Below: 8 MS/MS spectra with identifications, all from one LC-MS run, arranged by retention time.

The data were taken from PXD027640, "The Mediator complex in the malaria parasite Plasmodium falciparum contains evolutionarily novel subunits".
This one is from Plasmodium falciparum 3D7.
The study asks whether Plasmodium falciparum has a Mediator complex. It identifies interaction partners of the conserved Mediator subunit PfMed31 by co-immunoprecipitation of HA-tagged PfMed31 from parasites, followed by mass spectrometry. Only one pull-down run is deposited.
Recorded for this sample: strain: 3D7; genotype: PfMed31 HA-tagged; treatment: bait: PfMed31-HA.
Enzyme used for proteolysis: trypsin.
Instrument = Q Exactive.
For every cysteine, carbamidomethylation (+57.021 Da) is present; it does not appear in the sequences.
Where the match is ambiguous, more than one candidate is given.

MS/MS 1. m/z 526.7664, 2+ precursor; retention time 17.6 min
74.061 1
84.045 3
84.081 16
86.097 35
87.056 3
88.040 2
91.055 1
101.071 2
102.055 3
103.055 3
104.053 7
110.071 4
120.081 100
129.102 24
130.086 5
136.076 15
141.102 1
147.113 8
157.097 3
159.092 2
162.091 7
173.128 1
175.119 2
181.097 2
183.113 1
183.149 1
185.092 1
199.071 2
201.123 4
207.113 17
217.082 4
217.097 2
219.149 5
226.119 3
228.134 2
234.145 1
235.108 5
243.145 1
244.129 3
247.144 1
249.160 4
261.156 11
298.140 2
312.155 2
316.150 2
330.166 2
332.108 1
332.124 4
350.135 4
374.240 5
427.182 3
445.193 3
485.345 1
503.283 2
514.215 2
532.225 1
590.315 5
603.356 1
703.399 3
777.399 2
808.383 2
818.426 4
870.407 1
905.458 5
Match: FSDLSEINK, 99%
Protein match: RNA helicase (PF3D7_0504400, Q8I457)
Fragment annotation: 84.045 is E-H2O immonium, 84.081 is K-NH3 immonium, 86.097 is L/I immonium, 87.056 is N immonium, 88.040 is D immonium, 102.055 is E immonium, 120.081 is F immonium, 129.102 is y1-H2O, 130.086 is y1-NH3, 147.113 is y1, 173.128 is LS-CO internal, 183.113 is LS-H2O internal, 199.071 is SE-H2O internal, 201.123 is LS internal, 207.113 is a2, 217.082 is SE internal, 217.097 is b2-H2O, 228.134 is IN internal, 235.108 is b2, 243.145 is y2-H2O, 244.129 is y2-NH3, 261.156 is y2, 298.140 is SDL-H2O internal, 312.155 is LSE-H2O internal, 316.150 is SDL internal, 330.166 is LSE internal, 332.124 is b3-H2O, 350.135 is b3, 374.240 is y3, 445.193 is DLSE internal, 503.283 is y4, 590.315 is y5, 703.399 is y6, 818.426 is y7, 905.458 is y8

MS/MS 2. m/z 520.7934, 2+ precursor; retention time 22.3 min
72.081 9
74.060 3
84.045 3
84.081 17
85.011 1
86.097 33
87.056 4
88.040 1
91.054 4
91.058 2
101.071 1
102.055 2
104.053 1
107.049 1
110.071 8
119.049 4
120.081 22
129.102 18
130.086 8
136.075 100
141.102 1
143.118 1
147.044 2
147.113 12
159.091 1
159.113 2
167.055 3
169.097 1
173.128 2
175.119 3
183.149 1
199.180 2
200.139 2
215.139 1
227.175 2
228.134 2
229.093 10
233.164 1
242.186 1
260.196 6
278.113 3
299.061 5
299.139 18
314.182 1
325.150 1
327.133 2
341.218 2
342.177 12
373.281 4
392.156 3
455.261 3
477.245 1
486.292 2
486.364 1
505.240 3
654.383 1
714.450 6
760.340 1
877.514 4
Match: YYNNIILK, 99%
Protein match: Exoribonuclease, putative (PF3D7_1337300, A0A5K1K8K9)
Fragment annotation: 84.081 is K-NH3 immonium, 86.097 is L/I immonium, 87.056 is N immonium, 129.102 is y1-H2O, 130.086 is y1-NH3, 136.075 is Y immonium, 147.113 is y1, 199.180 is II-CO internal, 200.139 is NI-CO internal, 227.175 is II internal, 228.134 is NI internal, 229.093 is NN internal, 242.186 is y2-H2O, 260.196 is y2, 278.113 is YN internal, 299.139 is a2, 327.133 is b2, 341.218 is NII internal, 342.177 is NNI internal, 373.281 is y3, 392.156 is YNN internal, 455.261 is NNII internal, 486.364 is y4, 505.240 is YNNI internal, 714.450 is y6, 877.514 is y7

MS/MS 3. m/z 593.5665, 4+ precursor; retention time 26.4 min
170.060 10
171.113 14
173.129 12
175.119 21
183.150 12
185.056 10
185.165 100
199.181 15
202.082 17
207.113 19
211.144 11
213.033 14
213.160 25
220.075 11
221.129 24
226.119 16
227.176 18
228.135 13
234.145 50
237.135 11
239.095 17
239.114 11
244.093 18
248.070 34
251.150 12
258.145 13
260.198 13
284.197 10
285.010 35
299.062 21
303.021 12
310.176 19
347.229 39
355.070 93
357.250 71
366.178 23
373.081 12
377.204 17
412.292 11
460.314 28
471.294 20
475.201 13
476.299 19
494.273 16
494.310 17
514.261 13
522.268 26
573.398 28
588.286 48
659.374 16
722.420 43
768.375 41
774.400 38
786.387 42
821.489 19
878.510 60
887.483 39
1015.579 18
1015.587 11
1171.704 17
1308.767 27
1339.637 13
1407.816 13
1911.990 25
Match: VISCNENFVHKENNIIILSK, 90%
Protein match: Uncharacterized protein (PF3D7_0611800, C6KSW2)
Fragment annotation: 185.165 is a2, 213.160 is b2, 234.145 is y2, 347.229 is y3, 460.314 is y4, 494.273 is VHKE internal, 573.398 is y5, 1171.704 is y10, 1308.767 is y11

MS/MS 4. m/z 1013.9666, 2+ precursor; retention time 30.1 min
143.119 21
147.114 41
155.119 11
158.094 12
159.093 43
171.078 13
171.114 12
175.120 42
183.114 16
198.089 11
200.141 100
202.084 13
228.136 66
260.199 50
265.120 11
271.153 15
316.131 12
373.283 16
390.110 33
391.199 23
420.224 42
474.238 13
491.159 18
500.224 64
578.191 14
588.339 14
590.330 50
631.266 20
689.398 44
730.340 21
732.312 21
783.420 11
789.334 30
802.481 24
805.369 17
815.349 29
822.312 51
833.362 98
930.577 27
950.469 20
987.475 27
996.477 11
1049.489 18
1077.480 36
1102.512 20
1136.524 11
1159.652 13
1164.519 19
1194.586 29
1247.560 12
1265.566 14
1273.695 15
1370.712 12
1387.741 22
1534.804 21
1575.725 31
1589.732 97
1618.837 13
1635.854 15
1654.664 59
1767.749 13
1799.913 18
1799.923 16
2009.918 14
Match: NRNDMTTPFSTCNDILK, 99%
Protein match: Mediator of RNA polymerase II transcription subunit 14 (PF3D7_0709300, Q8IBZ6)
Fragment annotation: 147.114 is y1, 260.199 is y2, 271.153 is b2, 373.283 is y3, 390.110 is CND internal, 491.159 is TCND internal, 500.224 is b4, 631.266 is b5, 732.312 is b6, 805.369 is a7, 815.349 is b7-H2O, 833.362 is b7, 950.469 is y8, 1049.489 is a9, 1077.480 is b9, 1136.524 is a10, 1164.519 is b10, 1194.586 is y10, 1247.560 is b11-H2O, 1265.566 is b11, 1654.664 is b14, 1767.749 is b15

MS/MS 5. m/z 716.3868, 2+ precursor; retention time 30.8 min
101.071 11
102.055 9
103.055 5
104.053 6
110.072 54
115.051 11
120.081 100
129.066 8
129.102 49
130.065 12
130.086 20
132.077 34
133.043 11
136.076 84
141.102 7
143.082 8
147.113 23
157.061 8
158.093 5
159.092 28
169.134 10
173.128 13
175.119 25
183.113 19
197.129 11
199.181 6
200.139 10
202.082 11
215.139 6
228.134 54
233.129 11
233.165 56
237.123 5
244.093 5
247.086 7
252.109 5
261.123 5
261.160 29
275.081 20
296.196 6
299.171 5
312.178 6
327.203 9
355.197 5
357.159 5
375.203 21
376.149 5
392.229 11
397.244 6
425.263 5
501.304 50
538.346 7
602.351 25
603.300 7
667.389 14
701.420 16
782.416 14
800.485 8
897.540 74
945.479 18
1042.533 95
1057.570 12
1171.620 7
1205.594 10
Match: FLNCPVVTPSGIK, 99%
Protein match: Small ribosomal subunit assembling AARP2 protein (PF3D7_0106700, Q8I275)
Fragment annotation: 120.081 is F immonium, 129.102 is y1-H2O, 130.086 is y1-NH3, 133.043 is C(cam) immonium, 147.113 is y1, 233.165 is a2, 261.160 is b2, 296.196 is PVV internal, 355.197 is PSGI internal, 357.159 is CPV internal, 375.203 is b3, 397.244 is PVVT internal, 501.304 is y5, 602.351 is y6, 701.420 is y7, 800.485 is y8, 897.540 is y9, 1057.570 is y10, 1171.620 is y11
Apparently also in the isolation window: GAVYPYDELLHR, 2+, precursor 716.86. Ions: 129.066 is b2, 175.119 is y1, 228.134 is b3, 312.178 is y2, 425.263 is y3, 538.346 is y4, 667.389 is y5, 782.416 is y6, 945.479 is y7, 1042.533 is y8, 1205.594 is y9

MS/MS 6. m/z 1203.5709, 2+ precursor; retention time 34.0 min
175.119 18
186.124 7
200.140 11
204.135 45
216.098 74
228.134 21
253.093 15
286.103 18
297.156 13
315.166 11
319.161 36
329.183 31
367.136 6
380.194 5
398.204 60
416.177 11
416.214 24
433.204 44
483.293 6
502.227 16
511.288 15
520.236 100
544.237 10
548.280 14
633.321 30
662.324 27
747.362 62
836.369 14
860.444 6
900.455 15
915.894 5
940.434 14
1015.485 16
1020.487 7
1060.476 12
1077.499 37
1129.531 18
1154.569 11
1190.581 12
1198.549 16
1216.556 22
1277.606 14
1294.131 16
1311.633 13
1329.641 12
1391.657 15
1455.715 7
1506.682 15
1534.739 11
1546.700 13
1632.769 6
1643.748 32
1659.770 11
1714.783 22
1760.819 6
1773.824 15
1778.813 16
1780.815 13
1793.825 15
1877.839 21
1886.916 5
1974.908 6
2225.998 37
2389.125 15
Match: TNLSIYAHDNSIGCINLSNDGK, 99%
Protein match: Autophagy-related protein 18 (PF3D7_1012900, Q8IJR6)
Fragment annotation: 186.124 is y2-H2O, 200.140 is NL-CO internal, 204.135 is y2, 216.098 is b2, 228.134 is NL internal, 253.093 is HD internal, 297.156 is NLS-H2O internal, 315.166 is NLS internal, 319.161 is y3, 329.183 is b3, 367.136 is HDN internal, 398.204 is b4-H2O, 416.177 is y4-NH3, 416.214 is b4, 433.204 is y4, 502.227 is y5-H2O, 511.288 is b5-H2O, 520.236 is y5, 633.321 is y6, 747.362 is y7, 860.444 is y8, 900.455 is b8, 1015.485 is b9, 1020.487 is y9, 1060.476 is y10-NH3, 1077.499 is y10, 1129.531 is b10, 1190.581 is y11, 1198.549 is b11-H2O, 1216.556 is b11, 1277.606 is y12, 1311.633 is b12-H2O, 1329.641 is b12, 1391.657 is y13, 1506.682 is y14, 1546.700 is b14, 1643.748 is y15, 1659.770 is b15, 1714.783 is y16, 1773.824 is b16, 1877.839 is y17, 1886.916 is b17

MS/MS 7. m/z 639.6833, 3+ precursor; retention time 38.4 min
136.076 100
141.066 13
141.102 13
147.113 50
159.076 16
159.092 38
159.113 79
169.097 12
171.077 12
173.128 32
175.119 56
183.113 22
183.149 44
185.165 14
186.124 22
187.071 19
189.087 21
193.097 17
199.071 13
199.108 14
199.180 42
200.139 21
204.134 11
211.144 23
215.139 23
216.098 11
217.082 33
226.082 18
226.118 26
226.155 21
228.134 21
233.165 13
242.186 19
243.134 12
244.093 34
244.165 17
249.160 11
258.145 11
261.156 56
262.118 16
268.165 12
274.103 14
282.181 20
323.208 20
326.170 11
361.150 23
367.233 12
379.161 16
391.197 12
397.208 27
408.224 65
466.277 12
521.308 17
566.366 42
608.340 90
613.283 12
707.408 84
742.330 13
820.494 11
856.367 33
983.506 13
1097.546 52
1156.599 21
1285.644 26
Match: IKPIGESEENIVSIFNK, 99%
Protein match: Kinesin-8, putative (PF3D7_0319400, O97277)
Fragment annotation: 147.113 is y1, 242.186 is b2, 261.156 is y2, 268.165 is PIG internal, 274.103 is GES internal, 391.197 is y3-NH3, 397.208 is PIGE internal, 408.224 is y3, 521.308 is y4, 608.340 is y5, 613.283 is PIGESE internal, 707.408 is y6, 820.494 is y7, 983.506 is b9, 1097.546 is b10

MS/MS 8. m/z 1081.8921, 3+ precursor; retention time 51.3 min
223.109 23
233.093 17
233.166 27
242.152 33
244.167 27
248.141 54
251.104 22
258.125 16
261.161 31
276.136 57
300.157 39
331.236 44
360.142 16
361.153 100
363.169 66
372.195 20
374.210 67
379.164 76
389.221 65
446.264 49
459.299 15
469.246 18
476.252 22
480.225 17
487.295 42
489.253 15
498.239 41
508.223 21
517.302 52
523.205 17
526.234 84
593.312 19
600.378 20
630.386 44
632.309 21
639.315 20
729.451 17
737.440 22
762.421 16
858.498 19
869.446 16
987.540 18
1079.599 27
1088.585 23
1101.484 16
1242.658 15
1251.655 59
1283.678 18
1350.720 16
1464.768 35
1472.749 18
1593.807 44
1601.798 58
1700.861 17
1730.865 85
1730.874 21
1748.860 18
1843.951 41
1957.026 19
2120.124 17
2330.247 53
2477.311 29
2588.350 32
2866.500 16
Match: YSQFIQFPIYLLHENVYTEEVLADIAK, 99%
Protein match: Endoplasmin, putative (PF3D7_1222300, Q8I0V4)
Fragment annotation: 223.109 is a2, 233.093 is b2-H2O, 233.166 is FI-CO internal, 242.152 is IQ internal, 248.141 is QF-CO internal, 251.104 is b2, 261.161 is FI internal, 276.136 is QF internal, 300.157 is LAD internal, 331.236 is y3, 360.142 is TEE internal, 361.153 is b3-H2O, 363.169 is SQF internal, 374.210 is PIY internal, 379.164 is b3, 389.221 is QFI internal, 446.264 is y4, 476.252 is SQFI internal, 480.225 is HENV internal, 487.295 is PIYL internal, 498.239 is a4, 508.223 is b4-H2O, 517.302 is y5, 523.205 is YTEE internal, 526.234 is b4, 600.378 is PIYLL internal, 630.386 is y6, 639.315 is b5, 729.451 is y7, 737.440 is PIYLLH internal, 858.498 is y8, 987.540 is y9, 1088.585 is y10, 1251.655 is y11, 1350.720 is y12, 1464.768 is y13, 1593.807 is y14, 1730.865 is y15, 1843.951 is y16, 1957.026 is y17, 2120.124 is y18, 2330.247 is y20, 2477.311 is y21, 2588.350 is y22-NH3